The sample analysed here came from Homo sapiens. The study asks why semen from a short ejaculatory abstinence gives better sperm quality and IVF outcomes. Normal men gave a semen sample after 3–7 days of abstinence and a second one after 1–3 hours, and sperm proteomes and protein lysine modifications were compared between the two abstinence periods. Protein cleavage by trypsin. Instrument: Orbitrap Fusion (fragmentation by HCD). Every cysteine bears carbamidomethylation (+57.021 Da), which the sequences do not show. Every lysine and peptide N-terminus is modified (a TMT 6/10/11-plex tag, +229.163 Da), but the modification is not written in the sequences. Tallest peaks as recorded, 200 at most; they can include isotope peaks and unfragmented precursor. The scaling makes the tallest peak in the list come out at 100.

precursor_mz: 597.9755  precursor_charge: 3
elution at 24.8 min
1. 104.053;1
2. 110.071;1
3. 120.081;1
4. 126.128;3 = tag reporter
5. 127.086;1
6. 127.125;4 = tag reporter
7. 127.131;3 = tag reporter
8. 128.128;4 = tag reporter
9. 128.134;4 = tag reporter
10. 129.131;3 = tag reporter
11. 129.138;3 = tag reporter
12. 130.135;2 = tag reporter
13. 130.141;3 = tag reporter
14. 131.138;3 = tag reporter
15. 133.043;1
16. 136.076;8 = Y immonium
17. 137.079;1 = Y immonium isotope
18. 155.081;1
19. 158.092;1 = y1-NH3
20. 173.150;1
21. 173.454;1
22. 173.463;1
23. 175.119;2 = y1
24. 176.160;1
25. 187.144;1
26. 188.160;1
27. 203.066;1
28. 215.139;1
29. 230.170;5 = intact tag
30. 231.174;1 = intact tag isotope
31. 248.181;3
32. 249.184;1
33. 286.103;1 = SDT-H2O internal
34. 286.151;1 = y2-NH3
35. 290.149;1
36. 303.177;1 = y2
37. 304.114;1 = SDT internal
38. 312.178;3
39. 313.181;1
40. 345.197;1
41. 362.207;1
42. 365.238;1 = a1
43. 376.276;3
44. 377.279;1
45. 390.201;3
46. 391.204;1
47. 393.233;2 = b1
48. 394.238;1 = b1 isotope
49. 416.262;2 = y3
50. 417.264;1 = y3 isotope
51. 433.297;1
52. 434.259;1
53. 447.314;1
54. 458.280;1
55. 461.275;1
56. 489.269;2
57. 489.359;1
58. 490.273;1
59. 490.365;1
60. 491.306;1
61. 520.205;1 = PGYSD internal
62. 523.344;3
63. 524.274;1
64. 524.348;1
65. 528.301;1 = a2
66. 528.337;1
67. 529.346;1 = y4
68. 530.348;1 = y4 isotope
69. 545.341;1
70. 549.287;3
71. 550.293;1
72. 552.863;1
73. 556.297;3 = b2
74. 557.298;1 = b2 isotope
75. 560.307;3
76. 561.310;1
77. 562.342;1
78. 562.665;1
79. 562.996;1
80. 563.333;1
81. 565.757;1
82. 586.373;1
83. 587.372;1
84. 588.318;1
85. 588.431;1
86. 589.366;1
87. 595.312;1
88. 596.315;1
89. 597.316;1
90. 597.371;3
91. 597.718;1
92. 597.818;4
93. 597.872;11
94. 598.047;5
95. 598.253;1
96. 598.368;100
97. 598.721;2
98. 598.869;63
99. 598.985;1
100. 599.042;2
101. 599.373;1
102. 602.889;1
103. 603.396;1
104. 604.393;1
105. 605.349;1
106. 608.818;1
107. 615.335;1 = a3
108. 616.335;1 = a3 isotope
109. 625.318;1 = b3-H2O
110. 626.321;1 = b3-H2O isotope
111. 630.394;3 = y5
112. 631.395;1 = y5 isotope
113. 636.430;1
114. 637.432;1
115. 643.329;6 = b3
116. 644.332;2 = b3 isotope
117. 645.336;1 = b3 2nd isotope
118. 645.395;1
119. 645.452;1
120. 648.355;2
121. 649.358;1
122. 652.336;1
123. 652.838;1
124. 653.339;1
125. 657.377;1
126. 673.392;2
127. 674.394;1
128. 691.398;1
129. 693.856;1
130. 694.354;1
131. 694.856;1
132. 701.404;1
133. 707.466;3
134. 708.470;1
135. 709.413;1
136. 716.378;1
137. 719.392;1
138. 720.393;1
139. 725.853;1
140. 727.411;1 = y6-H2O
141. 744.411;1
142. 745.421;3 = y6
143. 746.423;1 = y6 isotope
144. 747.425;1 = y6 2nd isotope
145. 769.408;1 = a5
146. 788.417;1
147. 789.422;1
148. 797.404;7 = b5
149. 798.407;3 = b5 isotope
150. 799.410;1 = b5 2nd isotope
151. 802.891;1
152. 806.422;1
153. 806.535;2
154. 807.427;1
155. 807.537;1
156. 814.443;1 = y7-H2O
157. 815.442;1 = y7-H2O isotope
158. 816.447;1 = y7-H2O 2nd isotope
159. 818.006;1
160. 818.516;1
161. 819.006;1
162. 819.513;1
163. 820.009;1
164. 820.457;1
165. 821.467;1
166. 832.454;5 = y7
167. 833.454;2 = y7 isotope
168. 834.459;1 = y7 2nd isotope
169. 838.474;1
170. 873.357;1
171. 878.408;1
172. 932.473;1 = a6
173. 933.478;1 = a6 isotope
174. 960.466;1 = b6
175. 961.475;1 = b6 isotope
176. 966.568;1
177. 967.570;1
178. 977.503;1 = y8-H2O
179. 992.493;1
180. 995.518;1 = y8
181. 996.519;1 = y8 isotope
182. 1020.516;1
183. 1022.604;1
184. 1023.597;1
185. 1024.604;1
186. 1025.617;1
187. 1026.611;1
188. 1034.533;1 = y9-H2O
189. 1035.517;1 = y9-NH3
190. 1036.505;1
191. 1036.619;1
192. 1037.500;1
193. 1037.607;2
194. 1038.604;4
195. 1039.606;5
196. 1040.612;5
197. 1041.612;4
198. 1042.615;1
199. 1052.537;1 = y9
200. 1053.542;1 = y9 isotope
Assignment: YYSPGYSDTLLQR
Est. probability: 0.99
Calculated monoisotopic mass: 1790.9042 Da
Precursor mass error: +0.3 ppm
Intensity explained: 27%
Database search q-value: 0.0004
Residues whose order the peaks leave open: none